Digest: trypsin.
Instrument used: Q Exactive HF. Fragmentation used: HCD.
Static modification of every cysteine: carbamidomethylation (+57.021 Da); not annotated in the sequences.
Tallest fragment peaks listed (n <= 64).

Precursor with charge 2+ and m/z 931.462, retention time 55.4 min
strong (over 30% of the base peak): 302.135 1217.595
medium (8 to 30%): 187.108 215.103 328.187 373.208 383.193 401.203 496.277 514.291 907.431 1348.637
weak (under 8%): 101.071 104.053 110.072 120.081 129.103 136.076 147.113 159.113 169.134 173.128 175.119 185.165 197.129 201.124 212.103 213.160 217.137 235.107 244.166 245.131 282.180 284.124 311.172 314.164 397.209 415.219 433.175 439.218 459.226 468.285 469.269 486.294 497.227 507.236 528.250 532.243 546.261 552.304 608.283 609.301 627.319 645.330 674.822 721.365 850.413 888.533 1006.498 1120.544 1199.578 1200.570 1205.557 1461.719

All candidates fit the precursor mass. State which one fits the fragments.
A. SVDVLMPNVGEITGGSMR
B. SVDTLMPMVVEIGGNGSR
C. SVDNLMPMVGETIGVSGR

The answer is SVDVLMPNVGEITGGSMR, option A.

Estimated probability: 99%
Matched peaks:
104.053  immonium M
159.113  a2
175.119  y1
185.165  int. VL-CO
187.108  b2
212.103  int. PN
213.160  int. VL
215.103  int. VD
217.137  int. LM-CO
245.131  int. LM
284.124  b3-H2O
302.135  b3
311.172  int. PNV
328.187  int. DVL
373.208  a4
383.193  b4-H2O
401.203  b4
459.226  int. DVLM
486.294  a5
496.277  b5-H2O
507.236  y5
514.291  b5
608.283  y6
609.301  y12++
627.319  b6-H2O
645.330  b6
674.822  y13++
721.365  y7
850.413  y8
907.431  y9
1006.498  y10
1120.544  y11
1199.578  y12-H2O
1200.570  y12-NH3
1217.595  y12
1348.637  y13
1461.719  y14